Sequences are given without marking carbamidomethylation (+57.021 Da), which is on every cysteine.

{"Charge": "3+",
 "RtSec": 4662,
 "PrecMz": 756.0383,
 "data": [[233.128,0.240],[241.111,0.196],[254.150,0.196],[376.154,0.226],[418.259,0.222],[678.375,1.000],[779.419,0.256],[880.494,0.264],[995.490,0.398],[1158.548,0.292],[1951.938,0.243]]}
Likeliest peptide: DKNNFFGITAYDTTPYLSAK
Chance of being right: 0.90
Alternatives: -
PTMs: none
Elemental formula: C104H152N24O33
Calculated monoisotopic mass: 2265.0954 Da
Matched intensity: 68%
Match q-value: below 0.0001
Protein match: Putative endo-beta-N-acetylglucosaminidase (lytB, P59205)
Organism: Streptococcus pneumoniae
Observed mass: 2265.093 Da
Order not fixed by the main ion series: D1-A10, D12-T13, P15-Y16, L17-K20
Ions assigned: 376.154 internal NNF, 418.259 y4+, 678.375 y6+, 779.419 y7+, 995.490 y9+, 1158.548 y10+

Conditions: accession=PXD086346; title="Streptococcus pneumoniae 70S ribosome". In terms of species, the sample is from Streptococcus pneumoniae TIGR4. Conditions of this sample: strain: TIGR4; material: purified 70S ribosome; genotype: wild type; extract: in-gel trypsin digest, three gel slices. Digestion was done with trypsin. These spectra were measured on Q Exactive HF.